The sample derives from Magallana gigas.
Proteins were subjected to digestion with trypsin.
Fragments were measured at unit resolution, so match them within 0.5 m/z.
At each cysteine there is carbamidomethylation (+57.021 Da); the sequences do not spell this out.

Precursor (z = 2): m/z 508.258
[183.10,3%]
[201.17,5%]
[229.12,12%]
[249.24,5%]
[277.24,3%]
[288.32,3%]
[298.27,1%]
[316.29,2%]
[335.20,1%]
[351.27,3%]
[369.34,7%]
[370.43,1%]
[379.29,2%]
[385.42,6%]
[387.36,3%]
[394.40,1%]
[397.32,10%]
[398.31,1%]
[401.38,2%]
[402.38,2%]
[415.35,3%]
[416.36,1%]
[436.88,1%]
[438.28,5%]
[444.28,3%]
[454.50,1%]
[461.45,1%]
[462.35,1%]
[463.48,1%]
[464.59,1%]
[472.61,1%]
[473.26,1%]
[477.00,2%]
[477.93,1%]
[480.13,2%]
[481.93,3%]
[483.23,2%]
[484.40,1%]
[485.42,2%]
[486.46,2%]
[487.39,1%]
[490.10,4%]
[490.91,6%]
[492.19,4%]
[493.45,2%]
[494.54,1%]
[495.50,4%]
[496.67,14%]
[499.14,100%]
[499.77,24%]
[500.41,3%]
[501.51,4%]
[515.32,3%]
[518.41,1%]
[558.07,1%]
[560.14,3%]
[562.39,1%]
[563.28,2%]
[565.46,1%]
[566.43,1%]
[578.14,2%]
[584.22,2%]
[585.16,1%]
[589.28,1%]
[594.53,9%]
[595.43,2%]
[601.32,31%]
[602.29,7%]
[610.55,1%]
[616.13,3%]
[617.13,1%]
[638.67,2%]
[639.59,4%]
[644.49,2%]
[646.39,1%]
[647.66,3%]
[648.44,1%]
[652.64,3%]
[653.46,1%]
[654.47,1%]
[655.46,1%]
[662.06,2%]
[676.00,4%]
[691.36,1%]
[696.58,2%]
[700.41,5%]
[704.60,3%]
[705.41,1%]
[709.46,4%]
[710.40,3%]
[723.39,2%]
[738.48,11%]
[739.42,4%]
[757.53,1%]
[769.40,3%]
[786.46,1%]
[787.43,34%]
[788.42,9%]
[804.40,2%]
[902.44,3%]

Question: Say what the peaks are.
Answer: y3 = 351.27, y4 = 438.28, y5 = 601.32, y6 = 700.41, y7 = 787.43, y8 = 902.44, b2 = 229.12, b3 = 316.29, b4 = 415.35, y7-H2O = 769.40, b4-H2O = 397.32, a2 = 201.17, precursor-H2O(2+) = 499.14, b4-H2O iso1 = 398.31, y5 iso1 = 602.29, y7 iso1 = 788.42

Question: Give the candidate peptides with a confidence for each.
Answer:
#1 LDSVYSFGK	firm

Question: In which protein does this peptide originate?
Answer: Band 7 domain-containing protein (A0A8W8KLJ8), residues 52 to 60.